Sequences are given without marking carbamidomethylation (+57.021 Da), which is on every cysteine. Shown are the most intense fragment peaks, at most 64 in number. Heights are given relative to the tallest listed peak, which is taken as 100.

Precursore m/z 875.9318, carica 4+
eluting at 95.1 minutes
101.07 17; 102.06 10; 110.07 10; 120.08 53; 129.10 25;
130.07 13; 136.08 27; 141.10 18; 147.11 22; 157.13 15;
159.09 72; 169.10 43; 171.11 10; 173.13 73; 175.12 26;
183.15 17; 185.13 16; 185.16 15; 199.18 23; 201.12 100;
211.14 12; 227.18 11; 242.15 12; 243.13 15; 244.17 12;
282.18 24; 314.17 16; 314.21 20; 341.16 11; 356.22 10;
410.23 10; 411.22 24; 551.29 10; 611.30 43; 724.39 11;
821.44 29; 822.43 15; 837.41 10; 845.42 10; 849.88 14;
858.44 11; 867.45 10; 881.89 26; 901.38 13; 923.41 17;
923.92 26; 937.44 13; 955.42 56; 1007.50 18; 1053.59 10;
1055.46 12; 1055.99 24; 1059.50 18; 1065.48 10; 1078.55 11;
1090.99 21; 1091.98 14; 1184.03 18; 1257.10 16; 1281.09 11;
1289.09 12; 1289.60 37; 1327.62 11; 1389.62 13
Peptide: SLLPALEAEPLWATVFGSQSHHEVTM[+15.9949]SYPMR
Est. probability: 0.55
Competing matches: SLLPALEAEPLWATVFGSQSHHEVTMSYPM[+15.9949]R (0.35)
Positional isomers that this scan does not fully resolve.
Organism: Homo sapiens
Ions assigned (best match):
101.07 17 imm(Q); 102.06 10 imm(E); 110.07 10 imm(H); 120.08 53 imm(F); 129.10 25 ?;
130.07 13 ?; 136.08 27 imm(Y); 141.10 18 int. PA-CO; 147.11 22 ?; 157.13 15 int. AL-CO;
159.09 72 imm(W); 169.10 43 int. PA; 171.11 10 ?; 173.13 73 a2; 175.12 26 y1;
183.15 17 int. LP-CO; 185.13 16 int. AL; 185.16 15 ?; 199.18 23 int. LL-CO; 201.12 100 b2;
211.14 12 int. LP; 227.18 11 int. LL; 242.15 12 ?; 243.13 15 int. LE; 244.17 12 ?;
282.18 24 int. LPA; 314.17 16 int. ALE; 314.21 20 b3; 341.16 11 ?; 356.22 10 ?;
410.23 10 ?; 411.22 24 int. PALE; 551.29 10 ?; 611.30 43 int. PALEAE; 724.39 11 ?;
821.44 29 ?; 822.43 15 ?; 837.41 10 ?; 845.42 10 ?; 849.88 14 y15-CH4SO²⁺;
858.44 11 ?; 867.45 10 b24³⁺; 881.89 26 y15²⁺; 901.38 13 y7; 923.41 17 y16-CH4SO²⁺;
923.92 26 y16-CH4SO²⁺+i; 937.44 13 ?; 955.42 56 y16²⁺; 1007.50 18 ?; 1053.59 10 ?;
1055.46 12 y18²⁺; 1055.99 24 ?; 1059.50 18 ?; 1065.48 10 ?; 1078.55 11 ?;
1090.99 21 y19²⁺; 1091.98 14 ?; 1184.03 18 y20²⁺; 1257.10 16 y22-CH4SO²⁺; 1281.09 11 ?;
1289.09 12 y22²⁺; 1289.60 37 ?; 1327.62 11 ?; 1389.62 13 ?

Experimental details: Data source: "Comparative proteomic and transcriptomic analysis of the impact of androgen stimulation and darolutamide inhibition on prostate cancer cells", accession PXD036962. Source species: Homo sapiens. Sample details: strain: VCaP; material: prostate cancer cell line. Proteolytic enzyme: trypsin. Note that the data were acquired on Q Exactive Plus with HCD fragmentation.